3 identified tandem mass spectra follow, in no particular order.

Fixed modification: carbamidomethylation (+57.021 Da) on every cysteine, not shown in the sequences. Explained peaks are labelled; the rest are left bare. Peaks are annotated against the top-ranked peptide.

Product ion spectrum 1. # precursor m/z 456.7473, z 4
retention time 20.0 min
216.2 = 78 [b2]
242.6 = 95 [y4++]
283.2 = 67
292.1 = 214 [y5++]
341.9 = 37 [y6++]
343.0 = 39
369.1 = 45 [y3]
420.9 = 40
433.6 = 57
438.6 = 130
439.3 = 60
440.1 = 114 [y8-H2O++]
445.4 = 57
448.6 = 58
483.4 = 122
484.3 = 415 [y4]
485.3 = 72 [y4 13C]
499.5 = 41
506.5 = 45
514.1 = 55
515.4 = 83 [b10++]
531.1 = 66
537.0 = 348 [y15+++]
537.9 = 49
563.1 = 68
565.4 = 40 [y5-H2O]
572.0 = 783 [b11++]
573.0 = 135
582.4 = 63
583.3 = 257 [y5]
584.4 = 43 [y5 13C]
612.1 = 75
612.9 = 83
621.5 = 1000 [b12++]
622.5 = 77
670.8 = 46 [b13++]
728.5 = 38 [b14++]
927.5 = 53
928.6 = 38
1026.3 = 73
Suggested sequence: SKPSVAKDDTLVVN(+0.98)GHR (prob. 0.98)

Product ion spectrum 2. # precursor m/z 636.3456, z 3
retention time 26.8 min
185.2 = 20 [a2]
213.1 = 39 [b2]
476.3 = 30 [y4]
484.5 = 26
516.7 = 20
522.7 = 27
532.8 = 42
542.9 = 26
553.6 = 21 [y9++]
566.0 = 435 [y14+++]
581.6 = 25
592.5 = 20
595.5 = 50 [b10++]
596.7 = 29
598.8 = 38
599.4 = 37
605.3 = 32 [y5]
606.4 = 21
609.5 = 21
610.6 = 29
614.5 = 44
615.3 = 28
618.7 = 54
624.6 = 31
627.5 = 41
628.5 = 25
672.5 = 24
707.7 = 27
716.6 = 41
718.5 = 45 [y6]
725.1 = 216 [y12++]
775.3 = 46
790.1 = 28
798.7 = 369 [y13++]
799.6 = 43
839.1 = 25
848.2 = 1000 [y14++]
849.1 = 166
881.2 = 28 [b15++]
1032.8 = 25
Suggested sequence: IVVFSQQHHILESNQK (prob. 0.99)

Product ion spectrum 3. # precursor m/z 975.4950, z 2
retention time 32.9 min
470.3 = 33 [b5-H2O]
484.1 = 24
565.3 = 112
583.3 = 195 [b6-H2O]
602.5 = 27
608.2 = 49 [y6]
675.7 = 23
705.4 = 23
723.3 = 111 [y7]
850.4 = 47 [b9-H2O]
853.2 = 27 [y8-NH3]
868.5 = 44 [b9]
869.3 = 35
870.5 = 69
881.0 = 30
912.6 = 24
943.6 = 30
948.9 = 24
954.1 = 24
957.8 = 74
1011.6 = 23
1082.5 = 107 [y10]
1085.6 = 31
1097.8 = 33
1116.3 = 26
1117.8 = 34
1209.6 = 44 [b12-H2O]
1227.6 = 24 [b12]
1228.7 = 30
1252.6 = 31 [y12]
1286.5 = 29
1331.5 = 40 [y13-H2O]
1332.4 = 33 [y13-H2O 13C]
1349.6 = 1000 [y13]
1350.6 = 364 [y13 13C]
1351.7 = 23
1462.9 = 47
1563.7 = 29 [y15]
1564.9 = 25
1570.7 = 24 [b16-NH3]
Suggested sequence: LGTDTIPGIVIM(+15.99)N(+0.98)GTSESK (prob. 0.85)

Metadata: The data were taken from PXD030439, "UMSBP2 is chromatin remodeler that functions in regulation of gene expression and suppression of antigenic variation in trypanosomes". The sample was taken from Trypanosoma brucei. The study examines whether the Trypanosoma brucei zinc-finger protein UMSBP2 acts as a chromatin remodeler. Proteins binding UMSBP2 were captured from cell lysate on an affinity column carrying UMSBP2, eluted with high salt, separated by SDS-PAGE, and gel bands were identified by LC-MS/MS. Sample details: material: cell lysate; treatment: affinity pull-down with TbUMSBP2 bait; extract: high-salt eluate, SDS-PAGE gel band, tryptic digest. Digested with trypsin. Precursors were fragmented using CID; instrument: LTQ Orbitrap. Fragment masses are of low resolution, good to about 0.5 m/z.